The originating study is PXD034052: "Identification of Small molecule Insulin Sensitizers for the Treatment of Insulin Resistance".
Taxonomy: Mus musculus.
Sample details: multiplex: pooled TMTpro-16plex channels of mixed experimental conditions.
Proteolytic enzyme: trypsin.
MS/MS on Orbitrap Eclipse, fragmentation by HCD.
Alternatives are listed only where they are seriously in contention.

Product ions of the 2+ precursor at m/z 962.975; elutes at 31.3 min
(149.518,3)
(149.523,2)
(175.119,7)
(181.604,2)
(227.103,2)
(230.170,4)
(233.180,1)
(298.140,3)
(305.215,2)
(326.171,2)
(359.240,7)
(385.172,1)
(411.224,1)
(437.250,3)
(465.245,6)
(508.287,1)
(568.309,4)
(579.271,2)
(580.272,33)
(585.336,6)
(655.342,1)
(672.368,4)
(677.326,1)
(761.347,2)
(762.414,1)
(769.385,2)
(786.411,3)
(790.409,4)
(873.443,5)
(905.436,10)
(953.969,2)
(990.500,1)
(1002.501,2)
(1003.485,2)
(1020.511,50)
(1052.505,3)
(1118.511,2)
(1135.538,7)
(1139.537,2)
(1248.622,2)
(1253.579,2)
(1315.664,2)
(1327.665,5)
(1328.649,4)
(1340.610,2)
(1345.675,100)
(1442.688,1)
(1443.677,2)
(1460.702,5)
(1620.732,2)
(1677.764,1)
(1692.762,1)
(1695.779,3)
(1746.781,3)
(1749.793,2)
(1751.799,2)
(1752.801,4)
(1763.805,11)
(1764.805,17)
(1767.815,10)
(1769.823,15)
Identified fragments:
  1345.675 y12
  1020.511 y9
  580.272 b2
  905.436 b5
  359.240 y3
  1135.538 y10
  175.119 y1
  465.245 b1
  585.336 y5
  1460.702 y13
  1327.665 y12-H2O
  873.443 y8
  790.409 b4
  1328.649 y12-NH3
  672.368 y6
  568.309 y5-NH3
  437.250 a1
  1052.505 b6
  298.140 internal PEA
  786.411 y7
  305.215 tag ion
  769.385 y7-NH3
  326.171 internal DPI
  1340.610 b9
  953.969 parent-H2O 2+
  1253.579 b8
  227.103 internal PE
  1118.511 y10-NH3
  1248.622 y11
  1443.677 y13-NH3
  1003.485 y9-NH3
  1002.501 y9-H2O
  1139.537 b7
  762.414 a4
  1442.688 y13-H2O
  677.326 b3
  411.224 internal PEAL
  655.342 y6-NH3
  385.172 internal SPEA
Ranked matches:
1. [TMTpro]-C[Carbamidomethyl]DPIDFSNSPEALR, near certain
Modified residues: a TMTpro tag on the N-terminus and carbamidomethylation on C1
Calculated mass: 1923.9321 Da
Source protein: Very long chain fatty acid elongase 1 (Elovl1, Q9JLJ5)
Residues: 93-106
Taxon: Mus musculus
Order not fixed by the main ion series: P10-E11, A12-L13